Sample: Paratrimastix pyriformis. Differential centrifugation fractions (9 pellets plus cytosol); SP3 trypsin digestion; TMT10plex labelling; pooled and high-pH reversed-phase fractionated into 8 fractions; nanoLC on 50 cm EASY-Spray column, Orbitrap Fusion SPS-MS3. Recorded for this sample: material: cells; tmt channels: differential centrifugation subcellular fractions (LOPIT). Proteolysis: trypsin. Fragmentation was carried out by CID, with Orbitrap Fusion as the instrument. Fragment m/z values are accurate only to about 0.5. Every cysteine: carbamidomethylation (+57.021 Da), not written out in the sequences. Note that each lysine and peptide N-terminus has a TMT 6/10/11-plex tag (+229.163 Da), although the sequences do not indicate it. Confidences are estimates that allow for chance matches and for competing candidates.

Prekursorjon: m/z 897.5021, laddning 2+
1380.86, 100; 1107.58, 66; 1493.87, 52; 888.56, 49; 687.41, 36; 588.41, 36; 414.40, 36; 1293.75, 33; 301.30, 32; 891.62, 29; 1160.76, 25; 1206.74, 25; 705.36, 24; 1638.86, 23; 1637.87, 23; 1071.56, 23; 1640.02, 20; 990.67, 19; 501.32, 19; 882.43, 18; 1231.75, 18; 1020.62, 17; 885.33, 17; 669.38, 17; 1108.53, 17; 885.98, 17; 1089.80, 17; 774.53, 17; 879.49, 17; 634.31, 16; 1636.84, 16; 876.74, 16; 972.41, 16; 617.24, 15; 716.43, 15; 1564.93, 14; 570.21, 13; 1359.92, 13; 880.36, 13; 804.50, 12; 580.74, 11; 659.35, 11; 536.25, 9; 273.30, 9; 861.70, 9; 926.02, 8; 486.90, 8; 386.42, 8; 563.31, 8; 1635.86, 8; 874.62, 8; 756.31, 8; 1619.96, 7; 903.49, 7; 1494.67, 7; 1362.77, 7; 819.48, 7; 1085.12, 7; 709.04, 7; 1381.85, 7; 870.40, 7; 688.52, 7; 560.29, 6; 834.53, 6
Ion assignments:
563.31: y4
634.31: y5
705.36: y6
804.50: y7
891.62: y8
1020.62: y9
1107.58: y10
1206.74: y11
1293.75: y12
1380.86: y13
1493.87: y14
301.30: b1
414.40: b2
501.32: b3
588.41: b4
687.41: b5
774.53: b6
903.49: b7
990.67: b8
1089.80: b9
1160.76: b10
1231.75: b11
1359.92: b12
1619.96: b14
874.62: y8-NH3
1362.77: y13-H2O
669.38: b5-H2O
1071.56: b9-H2O
273.30: a1
386.42: a2
560.29: a4
888.56: parent-H2O²⁺
1108.53: y10 isotope
1381.85: y13 isotope
Best hit: AISSVSESVAAQFLR [0.99]
Monoisotopic mass: 1792.9886 Da | Backbone bonds with an ion: 13 of 14 | From protein: Defective in cullin neddylation protein (PAPYR_8593, A0ABQ8UFR0) | Order not shown by the fragments: F13-L14